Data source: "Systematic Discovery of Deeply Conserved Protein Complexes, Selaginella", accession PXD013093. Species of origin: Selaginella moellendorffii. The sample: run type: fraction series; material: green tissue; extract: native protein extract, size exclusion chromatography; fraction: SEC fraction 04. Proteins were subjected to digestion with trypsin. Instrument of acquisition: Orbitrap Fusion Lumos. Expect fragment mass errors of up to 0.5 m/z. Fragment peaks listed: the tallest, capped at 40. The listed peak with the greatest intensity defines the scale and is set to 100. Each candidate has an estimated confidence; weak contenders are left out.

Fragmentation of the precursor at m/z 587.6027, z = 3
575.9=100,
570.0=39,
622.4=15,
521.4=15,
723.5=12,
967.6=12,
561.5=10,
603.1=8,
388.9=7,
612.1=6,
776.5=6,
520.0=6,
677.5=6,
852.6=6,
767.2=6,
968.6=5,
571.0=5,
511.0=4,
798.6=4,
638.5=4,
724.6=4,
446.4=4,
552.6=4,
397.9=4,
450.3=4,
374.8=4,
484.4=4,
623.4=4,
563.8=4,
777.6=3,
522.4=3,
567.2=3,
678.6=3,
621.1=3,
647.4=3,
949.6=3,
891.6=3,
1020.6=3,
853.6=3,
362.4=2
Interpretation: EVSHQNVDETTAESSK
Assignment confidence: good
Modifications: none
Chemical formula: C70H113N21O32
Calculated mass: 1759.7861 Da
Matched intensity: 48%
Bonds covered: 7 of 15
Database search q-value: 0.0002
Protein match: Uncharacterized protein (SELMODRAFT_443333, D8S0I6)
Species: Selaginella moellendorffii
Neutral mass: 1759.786 Da
Explained peaks: y4 at 450.3, y9++ at 484.4, b9++ at 520.0, y5 at 521.4, y5 iso1 at 522.4, b10-H2O++ at 561.5, b10++ at 570.0, b11++ at 621.1, y6 at 622.4, y6 iso1 at 623.4, b6-H2O at 677.5, b6-H2O iso1 at 678.6, y7 at 723.5, y7 iso1 at 724.6, y14++ at 767.2, b7-H2O at 776.5, y8 at 852.6, y8 iso1 at 853.6, y9 at 967.6, y9 iso1 at 968.6